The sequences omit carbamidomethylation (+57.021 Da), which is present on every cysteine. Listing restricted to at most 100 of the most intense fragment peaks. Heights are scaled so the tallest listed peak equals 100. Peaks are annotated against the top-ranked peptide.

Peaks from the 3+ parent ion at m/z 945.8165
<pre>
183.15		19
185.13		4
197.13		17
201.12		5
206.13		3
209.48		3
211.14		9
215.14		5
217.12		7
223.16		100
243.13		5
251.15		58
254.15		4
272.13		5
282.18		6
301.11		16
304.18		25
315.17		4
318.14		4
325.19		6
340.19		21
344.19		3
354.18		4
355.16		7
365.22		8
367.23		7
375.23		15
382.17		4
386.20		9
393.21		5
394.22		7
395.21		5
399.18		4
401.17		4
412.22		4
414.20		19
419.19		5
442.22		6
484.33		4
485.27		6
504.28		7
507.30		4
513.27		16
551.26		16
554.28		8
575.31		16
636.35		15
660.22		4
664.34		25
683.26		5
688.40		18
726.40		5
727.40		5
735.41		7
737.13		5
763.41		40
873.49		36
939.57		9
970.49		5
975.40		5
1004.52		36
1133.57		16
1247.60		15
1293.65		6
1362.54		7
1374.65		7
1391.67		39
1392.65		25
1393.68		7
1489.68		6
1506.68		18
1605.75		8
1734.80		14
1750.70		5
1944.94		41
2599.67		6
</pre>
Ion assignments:
y3 +SLR: 375.23
y4 +E: 504.28
y5 +A: 575.31
y6 +L: 688.40
y8 +GQ: 873.49
y9 +M: 1004.52
y10 +E: 1133.57
y11 +N: 1247.60
y13 +GS: 1391.67
y14 +D: 1506.68
y15 +V: 1605.75
y16 +E: 1734.80
y18 +PI: 1944.94
b2 +HI: 251.15
b6: 551.26
b7 +L: 664.34
b8 +V: 763.41
y13-NH3: 1374.65
y14-NH3: 1489.68
b3-H2O: 304.18
a2: 223.16
a7: 636.35
a8: 735.41
int(PI-CO): 183.15
int(IA): 185.13
int(SL): 201.12
int(PI): 211.14
int(IE-CO): 215.14
int(IE): 243.13
int(VDG): 272.13
int(AGGD): 301.11
int(PIE): 340.19
int(PIEVD): 554.28
Proposed peptide: HIAGGDLVKPIEVDGSNEMGQLAESLR (almost certain, 99%)
Mods: none
Theoretical neutral mass: 2834.4233 Da
Precursor error: +1.6 ppm
Intensity explained: 70%
Cleavages seen: 17 of 26
Measured neutral mass: 2834.428 Da

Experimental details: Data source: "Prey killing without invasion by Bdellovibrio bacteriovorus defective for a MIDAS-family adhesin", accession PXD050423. Proteomics of empty E. coli prey bdelloplasts left after predation by a Bdellovibrio bacteriovorus mutant lacking the MIDAS adhesin gene bd0875. The aim was to show that predator proteins secreted during failed invasion remain in the dead prey. A single enriched sample was analysed. The sample: organism: Escherichia coli prey with Bdellovibrio bacteriovorus predator; strain: B. bacteriovorus HD100 Δbd0875 on E. coli S17-1; material: empty bdelloplasts enriched by Percoll gradient; genotype: predator deletion of bd0875 (MIDAS adhesin). Proteins were subjected to digestion with trypsin. Fragmentation by HCD; spectra measured on Q Exactive.